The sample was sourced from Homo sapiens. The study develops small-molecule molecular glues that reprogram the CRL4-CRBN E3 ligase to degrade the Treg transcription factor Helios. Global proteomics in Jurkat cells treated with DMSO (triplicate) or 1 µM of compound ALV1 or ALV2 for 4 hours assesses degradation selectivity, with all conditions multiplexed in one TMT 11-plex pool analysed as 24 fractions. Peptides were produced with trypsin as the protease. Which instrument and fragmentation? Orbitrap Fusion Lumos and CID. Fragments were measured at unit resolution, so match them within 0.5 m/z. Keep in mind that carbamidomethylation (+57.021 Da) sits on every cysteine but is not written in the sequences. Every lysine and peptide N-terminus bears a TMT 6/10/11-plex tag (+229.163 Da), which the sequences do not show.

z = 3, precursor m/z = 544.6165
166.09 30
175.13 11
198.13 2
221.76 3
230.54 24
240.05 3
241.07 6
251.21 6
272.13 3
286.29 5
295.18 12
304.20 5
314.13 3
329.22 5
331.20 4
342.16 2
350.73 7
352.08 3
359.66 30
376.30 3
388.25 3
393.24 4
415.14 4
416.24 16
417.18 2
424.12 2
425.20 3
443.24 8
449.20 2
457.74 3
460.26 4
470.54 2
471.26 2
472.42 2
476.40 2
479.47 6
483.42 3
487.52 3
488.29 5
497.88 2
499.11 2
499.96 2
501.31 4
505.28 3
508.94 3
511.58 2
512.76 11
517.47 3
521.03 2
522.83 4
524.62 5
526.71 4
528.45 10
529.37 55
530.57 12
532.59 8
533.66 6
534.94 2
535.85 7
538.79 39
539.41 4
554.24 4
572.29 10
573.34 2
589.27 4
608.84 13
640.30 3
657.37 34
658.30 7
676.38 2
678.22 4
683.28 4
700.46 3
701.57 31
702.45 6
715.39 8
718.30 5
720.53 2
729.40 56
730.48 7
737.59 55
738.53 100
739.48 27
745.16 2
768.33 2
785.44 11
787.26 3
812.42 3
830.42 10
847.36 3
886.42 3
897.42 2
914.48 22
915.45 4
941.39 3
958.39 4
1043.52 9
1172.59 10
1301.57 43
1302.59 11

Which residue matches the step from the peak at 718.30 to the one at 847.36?
They sit 129.06 apart, and that matches glutamate (E) (residue mass 129.04).

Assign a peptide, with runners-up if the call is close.
1) WLQQEEEERR (99%)

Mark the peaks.
y2 2+ (166.09); y1 (175.13); y3 2+ (230.54); y4 2+ (295.18); y2-NH3 (314.13); y2 (331.20); y5 2+ (359.66); a1 (388.25); b1 (416.24); b1 M+1 (417.18); y3-NH3 (443.24); b5 2+ (457.74); y3 (460.26); y7 2+ (488.29); a2 (501.31); b2 (529.37); b2 M+1 (530.57); parent-H2O 3+ (538.79); y4-NH3 (572.29); y4-NH3 M+1 (573.34); y4 (589.27); y9 2+ (608.84); b3-NH3 (640.30); b3 (657.37); b3 M+1 (658.30); y5 (718.30); b9 2+ (729.40); b4 (785.44); y6-NH3 (830.42); y6 (847.36); b5 (914.48); b5 M+1 (915.45); b6 (1043.52); b7 (1172.59); b8 (1301.57); b8 M+1 (1302.59)

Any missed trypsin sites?
Missed cleavage count: 1; located after R9.

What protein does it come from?
Inner centromere protein (INCENP, Q9NQS7), residues 650 to 659.